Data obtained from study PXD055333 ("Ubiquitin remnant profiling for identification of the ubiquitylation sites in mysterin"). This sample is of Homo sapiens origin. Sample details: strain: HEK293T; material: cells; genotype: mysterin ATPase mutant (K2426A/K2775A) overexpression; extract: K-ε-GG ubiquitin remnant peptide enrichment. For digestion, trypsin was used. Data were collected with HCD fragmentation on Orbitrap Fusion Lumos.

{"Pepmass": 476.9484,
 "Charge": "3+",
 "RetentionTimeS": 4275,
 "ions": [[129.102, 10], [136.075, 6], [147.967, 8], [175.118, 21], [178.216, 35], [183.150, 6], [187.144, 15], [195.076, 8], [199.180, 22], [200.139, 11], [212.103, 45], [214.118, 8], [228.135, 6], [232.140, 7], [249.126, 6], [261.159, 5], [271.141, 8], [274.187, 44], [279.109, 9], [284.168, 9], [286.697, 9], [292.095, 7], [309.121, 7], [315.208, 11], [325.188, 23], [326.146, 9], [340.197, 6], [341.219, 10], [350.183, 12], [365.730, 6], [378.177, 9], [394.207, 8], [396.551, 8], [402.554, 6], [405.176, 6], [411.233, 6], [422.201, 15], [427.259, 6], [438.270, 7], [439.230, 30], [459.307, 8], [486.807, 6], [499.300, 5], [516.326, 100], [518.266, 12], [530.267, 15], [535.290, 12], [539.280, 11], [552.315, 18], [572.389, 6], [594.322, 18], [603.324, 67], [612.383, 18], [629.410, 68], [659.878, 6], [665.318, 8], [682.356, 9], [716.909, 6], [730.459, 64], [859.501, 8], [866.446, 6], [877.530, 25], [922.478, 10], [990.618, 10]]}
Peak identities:
* 175.118 = y1 +R
* 274.187 = y2 +V
* 516.326 = y3 +K[GG]
* 629.410 = y4 +L
* 315.208 = y4++
* 730.459 = y5 +T
* 365.730 = y5++
* 877.530 = y6 +F
* 990.618 = y7 +L
* 212.103 = b2 +NP
* 326.146 = b3 +N
* 439.230 = b4 +L
* 552.315 = b5 +L
* 499.300 = y3-NH3
* 612.383 = y4-NH3
* 486.807 = y7-H2O++
* 195.076 = b2-NH3
* 309.121 = b3-NH3
* 422.201 = b4-NH3
* 535.290 = b5-NH3
* 682.356 = b6-NH3
* 411.233 = a4
* 200.139 = internal NL-CO
* 228.135 = internal NL
* 261.159 = internal LF
* 325.188 = internal PNL
* 341.219 = internal NLL
* 438.270 = internal PNLL
Candidates:
* NPNLLFTLK[GG]VR 0.99
Mods: a diglycine remnant of ubiquitin on K9
Calculated mass: 1427.8249 Da
Error: -1.1 ppm
Share of listed intensity explained: 60%
Protein match: Ran-binding protein 9 (RANBP9, Q96S59)
Location: 437-447
Taxon: Homo sapiens
Order not shown by the fragments: N1-P2